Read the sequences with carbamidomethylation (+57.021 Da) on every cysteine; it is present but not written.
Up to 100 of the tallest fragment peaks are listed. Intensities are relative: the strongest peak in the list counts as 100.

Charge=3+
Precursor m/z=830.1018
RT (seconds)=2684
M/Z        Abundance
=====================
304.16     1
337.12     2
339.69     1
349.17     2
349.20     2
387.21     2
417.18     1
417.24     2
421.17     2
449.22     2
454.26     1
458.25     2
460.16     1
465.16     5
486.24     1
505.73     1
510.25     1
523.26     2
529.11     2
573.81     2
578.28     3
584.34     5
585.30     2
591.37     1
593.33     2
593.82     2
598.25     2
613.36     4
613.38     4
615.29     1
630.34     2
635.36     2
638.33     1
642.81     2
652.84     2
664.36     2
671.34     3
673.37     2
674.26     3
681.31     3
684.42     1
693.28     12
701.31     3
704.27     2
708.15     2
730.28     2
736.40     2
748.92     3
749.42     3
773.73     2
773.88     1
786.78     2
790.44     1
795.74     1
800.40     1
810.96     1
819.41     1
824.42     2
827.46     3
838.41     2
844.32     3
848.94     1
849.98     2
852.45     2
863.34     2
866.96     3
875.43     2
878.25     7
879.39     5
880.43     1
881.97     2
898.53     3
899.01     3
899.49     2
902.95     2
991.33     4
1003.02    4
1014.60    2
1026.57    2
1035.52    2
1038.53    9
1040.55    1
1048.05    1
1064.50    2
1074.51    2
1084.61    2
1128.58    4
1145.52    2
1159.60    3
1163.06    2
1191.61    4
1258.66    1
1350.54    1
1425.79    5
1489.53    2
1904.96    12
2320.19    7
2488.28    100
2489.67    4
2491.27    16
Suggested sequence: GIDKAVTAAVEELKALSVPCSDSK
How sure: probable
Close rivals: none found
Modified residues: only the fixed ones
Elemental formula: C106H182N28O38S
Intensity explained: 49%
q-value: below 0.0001
Order taken from the database: G1-I2, D3-V6, T7-A9, V10-E12, S17-V18, P19-S21, D22-K24
What each peak is: 349.17: y3, 523.26: y10-H2O^2+, 584.34: b6, 652.84: y12^2+, 693.28: y6, 748.92: b15^2+, 749.42: b15^2+ isotope, 824.42: prec-NH3^3+, 827.46: b9, 879.39: y8, 898.53: b18^2+, 1038.53: b11-NH3, 1159.60: y22^2+, 1163.06: b23-NH3^2+, 1191.61: y11, 1425.79: b14, 1904.96: y18, 2488.28: prec

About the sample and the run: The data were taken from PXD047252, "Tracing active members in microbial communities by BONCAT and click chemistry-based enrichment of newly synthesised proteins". Species listed for the study: Saccharomyces cerevisiae and Escherichia coli str. K-12 substr. W3110. Conditions of this sample: extract: newly synthesised protein eluate (amino acid-blocked streptavidin beads). Digestion: trypsin. Tandem mass spectra were obtained on Bruker Daltonics timsTOF series.